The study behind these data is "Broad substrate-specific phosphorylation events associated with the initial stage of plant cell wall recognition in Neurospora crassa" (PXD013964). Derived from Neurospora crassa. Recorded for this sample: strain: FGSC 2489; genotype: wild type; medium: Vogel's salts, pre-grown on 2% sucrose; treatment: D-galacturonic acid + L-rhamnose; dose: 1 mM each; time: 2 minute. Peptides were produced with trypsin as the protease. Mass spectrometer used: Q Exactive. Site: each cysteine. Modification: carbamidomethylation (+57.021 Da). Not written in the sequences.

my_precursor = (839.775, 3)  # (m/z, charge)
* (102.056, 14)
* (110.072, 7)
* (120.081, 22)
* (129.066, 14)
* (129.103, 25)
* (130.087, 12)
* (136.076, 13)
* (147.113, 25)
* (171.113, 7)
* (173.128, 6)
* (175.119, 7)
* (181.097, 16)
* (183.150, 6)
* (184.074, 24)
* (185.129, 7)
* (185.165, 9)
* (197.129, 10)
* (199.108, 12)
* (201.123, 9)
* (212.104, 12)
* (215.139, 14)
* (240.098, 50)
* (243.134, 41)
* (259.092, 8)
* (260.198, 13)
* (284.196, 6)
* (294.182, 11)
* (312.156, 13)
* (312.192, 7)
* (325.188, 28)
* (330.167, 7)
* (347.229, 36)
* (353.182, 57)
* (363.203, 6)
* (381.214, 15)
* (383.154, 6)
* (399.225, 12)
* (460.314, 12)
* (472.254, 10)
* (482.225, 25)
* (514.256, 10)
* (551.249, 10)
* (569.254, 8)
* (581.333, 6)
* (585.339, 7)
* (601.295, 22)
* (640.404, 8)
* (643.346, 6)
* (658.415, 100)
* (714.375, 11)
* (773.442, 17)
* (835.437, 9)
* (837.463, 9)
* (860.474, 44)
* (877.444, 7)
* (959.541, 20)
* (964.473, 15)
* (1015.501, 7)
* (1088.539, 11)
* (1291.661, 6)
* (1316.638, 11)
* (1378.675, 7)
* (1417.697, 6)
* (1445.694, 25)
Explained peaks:
147.113: y1
260.198: y2
347.229: y3
460.314: y4
658.415: y6
773.442: y7
860.474: y8
959.541: y9
240.098: b2
353.182: b3
482.225: b4
569.254: b5
1088.539: b9
1316.638: b11
1445.694: b12
129.103: y1-H2O
130.087: y1-NH3
640.404: y6-H2O
551.249: b5-H2O
212.104: a2
325.188: a3
1417.697: a12
171.113: int PT-CO
173.128: int IS-CO
181.097: int PT-H2O
197.129: int TL-H2O
199.108: int PT
201.123: int IS
215.139: int TL
243.134: int LE
259.092: int EE
294.182: int PTL-H2O
312.156: int LES-H2O
312.192: int PTL
330.167: int LES
399.225: int PTLS
472.254: int SRVE
102.056: immonium E
136.076: immonium Y
Top candidate: [-17.0265]-QQLESYISRVEEIVSDPTLSLK (confident, 99%)
Modified residues: cyclisation to pyroglutamate on the N-terminus | Calculated mass: 2516.3010 Da | Explained intensity: 75% | Taxon: Neurospora crassa | Observed mass: 2516.303 Da | Residues whose order the peaks leave open: Q1-Q2, Y6-R9, V10-E11, P17-T18